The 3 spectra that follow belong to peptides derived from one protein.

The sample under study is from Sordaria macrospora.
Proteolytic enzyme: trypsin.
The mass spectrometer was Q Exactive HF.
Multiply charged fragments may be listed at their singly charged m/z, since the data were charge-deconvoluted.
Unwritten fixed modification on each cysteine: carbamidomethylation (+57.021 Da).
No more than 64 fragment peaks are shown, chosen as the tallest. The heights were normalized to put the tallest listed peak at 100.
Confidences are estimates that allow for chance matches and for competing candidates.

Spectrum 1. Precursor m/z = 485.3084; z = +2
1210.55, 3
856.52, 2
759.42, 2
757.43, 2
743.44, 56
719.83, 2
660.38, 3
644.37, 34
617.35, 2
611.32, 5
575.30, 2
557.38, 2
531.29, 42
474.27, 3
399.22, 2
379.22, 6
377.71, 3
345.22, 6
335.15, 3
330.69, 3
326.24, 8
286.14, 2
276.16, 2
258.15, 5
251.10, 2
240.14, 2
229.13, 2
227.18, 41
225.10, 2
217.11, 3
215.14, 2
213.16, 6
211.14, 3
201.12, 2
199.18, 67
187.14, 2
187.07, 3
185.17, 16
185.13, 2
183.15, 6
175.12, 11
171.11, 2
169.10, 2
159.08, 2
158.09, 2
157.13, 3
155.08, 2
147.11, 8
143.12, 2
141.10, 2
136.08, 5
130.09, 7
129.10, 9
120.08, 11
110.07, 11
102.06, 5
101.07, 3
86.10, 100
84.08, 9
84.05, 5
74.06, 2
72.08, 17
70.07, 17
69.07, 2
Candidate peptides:
#1 LIVIGEVAR (confident)
What each peak is: 175.12 = y1, 345.22 = y3, 474.27 = y4, 531.29 = y5, 644.37 = y6, 743.44 = y7, 856.52 = y8, 227.18 = b2, 326.24 = b3, 158.09 = y1-NH3, 229.13 = y2-NH3, 199.18 = a2, 143.12 = internal IG-CO, 159.08 = internal GE-CO, 171.11 = internal IG, 185.17 = internal IV-CO, 187.07 = internal GE, 213.16 = internal IV, 286.14 = internal GEV, 399.22 = internal VIGE, 72.08 = immonium V, 84.05 = immonium E-H2O, 86.10 = immonium L/I, 102.06 = immonium E

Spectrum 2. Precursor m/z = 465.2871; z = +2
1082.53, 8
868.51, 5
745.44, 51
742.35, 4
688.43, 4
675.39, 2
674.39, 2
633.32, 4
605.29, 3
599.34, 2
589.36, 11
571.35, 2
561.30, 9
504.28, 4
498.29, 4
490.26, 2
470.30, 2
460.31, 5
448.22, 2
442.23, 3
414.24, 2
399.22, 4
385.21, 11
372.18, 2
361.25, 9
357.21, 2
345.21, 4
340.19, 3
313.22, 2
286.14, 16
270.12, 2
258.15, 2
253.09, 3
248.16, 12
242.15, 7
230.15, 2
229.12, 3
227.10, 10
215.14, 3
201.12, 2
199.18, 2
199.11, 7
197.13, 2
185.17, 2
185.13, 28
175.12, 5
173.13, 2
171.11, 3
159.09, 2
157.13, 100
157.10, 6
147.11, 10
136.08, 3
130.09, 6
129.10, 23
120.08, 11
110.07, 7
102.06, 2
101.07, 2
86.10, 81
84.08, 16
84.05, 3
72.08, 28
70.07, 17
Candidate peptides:
#1 ALGVEVLTK (confident)
What each peak is: 147.11 = y1, 248.16 = y2, 361.25 = y3, 460.31 = y4, 589.36 = y5, 688.43 = y6, 745.44 = y7, 185.13 = b2, 242.15 = b3, 129.10 = y1-H2O, 130.09 = y1-NH3, 230.15 = y2-H2O, 571.35 = y5-H2O, 157.13 = a2, 157.10 = internal GV, 171.11 = internal LG, 197.13 = internal LT-H2O, 201.12 = internal VE-CO, 215.14 = internal LT, 229.12 = internal VE, 286.14 = internal GVE, 385.21 = internal GVEV, 399.22 = internal LGVE, 72.08 = immonium V, 84.05 = immonium E-H2O, 84.08 = immonium K-NH3, 86.10 = immonium L/I, 102.06 = immonium E

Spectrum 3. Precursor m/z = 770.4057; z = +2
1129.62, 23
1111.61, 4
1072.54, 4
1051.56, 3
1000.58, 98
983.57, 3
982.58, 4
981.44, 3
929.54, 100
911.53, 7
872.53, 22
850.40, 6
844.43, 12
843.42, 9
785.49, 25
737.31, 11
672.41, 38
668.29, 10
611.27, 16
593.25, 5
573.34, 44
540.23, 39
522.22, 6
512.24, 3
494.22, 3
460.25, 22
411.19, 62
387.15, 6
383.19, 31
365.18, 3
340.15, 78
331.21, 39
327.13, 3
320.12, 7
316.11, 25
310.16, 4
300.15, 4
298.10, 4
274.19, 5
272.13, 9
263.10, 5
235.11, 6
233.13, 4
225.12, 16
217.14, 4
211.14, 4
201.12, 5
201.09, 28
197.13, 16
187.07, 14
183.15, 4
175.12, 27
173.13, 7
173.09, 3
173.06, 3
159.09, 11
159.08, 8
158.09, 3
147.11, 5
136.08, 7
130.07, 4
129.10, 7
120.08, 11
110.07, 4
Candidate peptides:
#1 [Gln->pyro-Glu]-QIDAEAGSLVLEGVR (confident)
What each peak is: 175.12 = y1, 274.19 = y2, 331.21 = y3, 460.25 = y4, 573.34 = y5, 672.41 = y6, 785.49 = y7, 872.53 = y8, 929.54 = y9, 1000.58 = y10, 1129.62 = y11, 225.12 = b2, 340.15 = b3, 411.19 = b4, 540.23 = b5, 611.27 = b6, 668.29 = b7, 158.09 = y1-NH3, 911.53 = y9-H2O, 1111.61 = y11-H2O, 522.22 = b5-H2O, 593.25 = b6-H2O, 737.31 = b8-H2O, 850.40 = b9-H2O, 197.13 = a2, 383.19 = a4, 512.24 = a5, 159.08 = internal DA-CO, 173.09 = internal AE-CO, 187.07 = internal DA, 201.09 = internal AE, 272.13 = internal AEA, 298.10 = internal DAE-H2O, 300.15 = internal IDA, 316.11 = internal DAE, 387.15 = internal DAEA

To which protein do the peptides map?
Nitrite reductase [NAD(P)H] (SMACR_03842, A0A8S9A529).

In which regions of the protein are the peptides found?
QIDAEAGSLVLEGVR (22-36), ALGVEVLTK (37-45), LIVIGEVAR (456-464).

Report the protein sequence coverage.
Of the 975 residues in the protein, the peptides cover 33, or 3%.